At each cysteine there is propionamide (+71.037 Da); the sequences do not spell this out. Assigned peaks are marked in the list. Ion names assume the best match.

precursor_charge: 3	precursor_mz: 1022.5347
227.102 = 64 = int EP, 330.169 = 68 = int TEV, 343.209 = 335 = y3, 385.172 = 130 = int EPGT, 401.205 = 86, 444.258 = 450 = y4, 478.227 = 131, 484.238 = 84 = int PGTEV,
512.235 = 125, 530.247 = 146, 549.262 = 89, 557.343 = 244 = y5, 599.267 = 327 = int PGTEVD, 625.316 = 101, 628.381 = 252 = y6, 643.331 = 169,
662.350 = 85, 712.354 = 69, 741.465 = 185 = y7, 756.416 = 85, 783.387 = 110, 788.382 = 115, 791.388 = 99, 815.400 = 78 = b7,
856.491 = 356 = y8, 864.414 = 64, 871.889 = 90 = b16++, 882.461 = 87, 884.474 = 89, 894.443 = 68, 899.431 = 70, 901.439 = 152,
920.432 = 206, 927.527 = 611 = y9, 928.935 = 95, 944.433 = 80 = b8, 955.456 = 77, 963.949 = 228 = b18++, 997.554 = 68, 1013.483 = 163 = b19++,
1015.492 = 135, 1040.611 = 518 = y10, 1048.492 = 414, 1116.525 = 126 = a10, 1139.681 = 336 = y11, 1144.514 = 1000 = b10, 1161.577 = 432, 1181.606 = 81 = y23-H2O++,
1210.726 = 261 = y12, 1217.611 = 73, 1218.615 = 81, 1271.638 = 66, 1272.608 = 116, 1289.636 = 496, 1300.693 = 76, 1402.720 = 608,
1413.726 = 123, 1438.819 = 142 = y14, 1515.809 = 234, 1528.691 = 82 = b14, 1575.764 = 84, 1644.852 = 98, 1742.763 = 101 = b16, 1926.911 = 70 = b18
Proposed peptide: GRLTEEEEAEPGTEVDLAVLADLALTPAR
Match confidence: 99%
Mods: none | Chemical formula: C131H217N35O49 | Protein: Histone-lysine N-methyltransferase SETD1A (SETD1A, O15047) | Location: 1237-1265 | Species: Homo sapiens

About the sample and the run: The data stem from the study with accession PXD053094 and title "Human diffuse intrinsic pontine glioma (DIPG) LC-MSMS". This one is from Homo sapiens. Sample conditions: material: anti-Flag immunoprecipitate from whole-cell lysate; extract: Flag affinity pull-down, SDS-PAGE gel bands. The peptides result from digestion with trypsin. Spectra were acquired by HCD fragmentation; the instrument was Q Exactive HF.